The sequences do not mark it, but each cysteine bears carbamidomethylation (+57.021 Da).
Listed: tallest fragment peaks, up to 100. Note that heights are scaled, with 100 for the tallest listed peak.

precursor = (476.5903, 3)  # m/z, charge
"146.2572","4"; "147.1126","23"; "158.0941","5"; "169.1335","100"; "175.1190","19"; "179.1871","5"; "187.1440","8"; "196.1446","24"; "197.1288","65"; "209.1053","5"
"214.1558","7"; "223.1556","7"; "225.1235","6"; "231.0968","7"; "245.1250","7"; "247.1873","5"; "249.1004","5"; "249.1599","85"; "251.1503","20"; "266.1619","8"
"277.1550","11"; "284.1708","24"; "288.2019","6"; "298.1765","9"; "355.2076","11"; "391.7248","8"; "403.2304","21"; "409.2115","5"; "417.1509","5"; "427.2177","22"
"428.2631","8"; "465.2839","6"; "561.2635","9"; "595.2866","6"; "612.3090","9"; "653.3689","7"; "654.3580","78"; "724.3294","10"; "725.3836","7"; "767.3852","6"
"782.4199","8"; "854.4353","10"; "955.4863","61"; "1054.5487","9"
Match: IYPVTEIQEAHK
Confidence in the match: 99%
Modifications: none | Elemental formula: C65H102N16O20 | Precursor mass error: +2.4 ppm | Intensity explained: 37% | Bond coverage: 8 of 11 | Source protein: Quinone oxidoreductase PIG3 (TP53I3, Q53FA7) | Location: 304-315 | Measured neutral mass: 1426.749 Da
Peak annotations: 147.1126 y(1), 284.1708 y(2), 355.2076 y(3), 612.3090 y(5), 854.4353 y(7), 955.4863 y(8), 1054.5487 y(9), 277.1550 b(2), 266.1619 y(2)-H2O, 595.2866 y(5)-NH3, 249.1599 a(2), 298.1765 internal PVT, 427.2177 internal PVTE

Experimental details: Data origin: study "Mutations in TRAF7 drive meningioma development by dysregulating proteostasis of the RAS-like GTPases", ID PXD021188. The sample was sourced from Homo sapiens. Conditions of this sample: material: primary meningeal cells; extract: tryptic digest, total proteome. The protease here was trypsin. Note that the instrument was Q Exactive HF.